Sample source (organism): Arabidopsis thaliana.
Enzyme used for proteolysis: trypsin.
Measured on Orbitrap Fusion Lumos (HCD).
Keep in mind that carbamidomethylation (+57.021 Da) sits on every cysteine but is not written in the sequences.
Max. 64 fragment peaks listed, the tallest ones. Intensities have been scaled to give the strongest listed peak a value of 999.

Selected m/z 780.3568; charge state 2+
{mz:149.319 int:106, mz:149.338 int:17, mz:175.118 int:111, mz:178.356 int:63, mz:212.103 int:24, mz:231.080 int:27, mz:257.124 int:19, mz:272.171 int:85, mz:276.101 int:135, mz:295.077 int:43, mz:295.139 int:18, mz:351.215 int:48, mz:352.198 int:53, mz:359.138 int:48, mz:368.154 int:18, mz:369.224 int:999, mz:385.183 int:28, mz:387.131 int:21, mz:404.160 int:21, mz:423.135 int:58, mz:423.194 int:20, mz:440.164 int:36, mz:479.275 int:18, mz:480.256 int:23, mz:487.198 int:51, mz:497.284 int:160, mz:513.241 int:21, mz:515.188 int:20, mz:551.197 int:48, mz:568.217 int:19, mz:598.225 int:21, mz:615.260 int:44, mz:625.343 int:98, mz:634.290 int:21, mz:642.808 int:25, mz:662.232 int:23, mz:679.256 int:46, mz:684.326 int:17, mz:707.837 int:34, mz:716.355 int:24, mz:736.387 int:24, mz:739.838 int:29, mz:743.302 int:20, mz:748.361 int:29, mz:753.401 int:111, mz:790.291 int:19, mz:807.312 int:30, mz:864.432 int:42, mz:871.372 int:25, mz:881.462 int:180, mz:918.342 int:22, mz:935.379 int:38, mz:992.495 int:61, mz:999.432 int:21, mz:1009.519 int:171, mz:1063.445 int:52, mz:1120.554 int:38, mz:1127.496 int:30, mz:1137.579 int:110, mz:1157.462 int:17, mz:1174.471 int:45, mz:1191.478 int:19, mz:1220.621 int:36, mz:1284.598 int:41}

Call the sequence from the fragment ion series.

The uncharged mass of the precursor at m/z 780.3568 (2+) is 1558.699 Da.

Series: y; read from: C-terminus; start: water plus a proton (19.018):
y1 175.118: +156.100 = R
y2 272.171: +97.053 = P
y3 369.224: +97.053 = P
y4 497.284: +128.060 = Q
y5 625.343: +128.059 = Q
y6 753.401: +128.058 = Q
y7 881.462: +128.061 = Q
y8 1009.519: +128.057 = Q
y9 1137.579: +128.060 = Q
y10 1284.598: +147.019 = M(+15.99)
How far from the last y ion to MH+? 275.11 = a gap, perhaps F + Q, or M(+15.99) + Q

b ladder from the N-terminus, baseline proton = 1.007:
b? 276.101: +275.094 = a gap, perhaps M(+15.99) + Q
b? 423.135: +147.034 = M(+15.99)
b? 551.197: +128.062 = Q
b? 679.256: +128.059 = Q
b? 807.312: +128.056 = Q
b? 935.379: +128.067 = Q
b? 1063.445: +128.066 = Q

The steps fix [275.094 Da]M[Oxidation]QQQQQQPPR, where a mass stands for residues that they leave open.

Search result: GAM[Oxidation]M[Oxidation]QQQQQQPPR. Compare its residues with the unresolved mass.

275.094 = GAM[Oxidation] (calculated 275.094)
The whole peptide comes to 1558.698 Da, against 1558.699 measured.

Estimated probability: 0.99
Annotated peaks: 175.118 = y1, 212.103 = b3-CH4SO, 257.124 = int(QQ), 272.171 = y2, 276.101 = b3, 295.077 = int(M[Oxidation]M[Oxidation]), 351.215 = y3-H2O, 352.198 = y3-NH3, 359.138 = b4-CH4SO, 369.224 = y3, 385.183 = int(QQQ), 404.160 = int(M[Oxidation]QQ), 423.135 = b4, 479.275 = y4-H2O, 480.256 = y4-NH3, 487.198 = b5-CH4SO, 497.284 = y4, 513.241 = int(QQQQ), 551.197 = b5, 615.260 = b6-CH4SO, 625.343 = y5, 634.290 = y10-NH3++, 642.808 = y10++, 662.232 = b6-NH3, 679.256 = b6, 748.361 = p-CH4SO++, 753.401 = y6, 790.291 = b7-NH3, 807.312 = b7, 864.432 = y7-NH3, 871.372 = b8-CH4SO, 881.462 = y7, 918.342 = b8-NH3, 935.379 = b8, 992.495 = y8-NH3, 999.432 = b9-CH4SO, 1009.519 = y8, 1063.445 = b9, 1120.554 = y9-NH3, 1127.496 = b10-CH4SO, 1137.579 = y9, 1174.471 = b10-NH3, 1191.478 = b10, 1220.621 = y10-CH4SO, 1284.598 = y10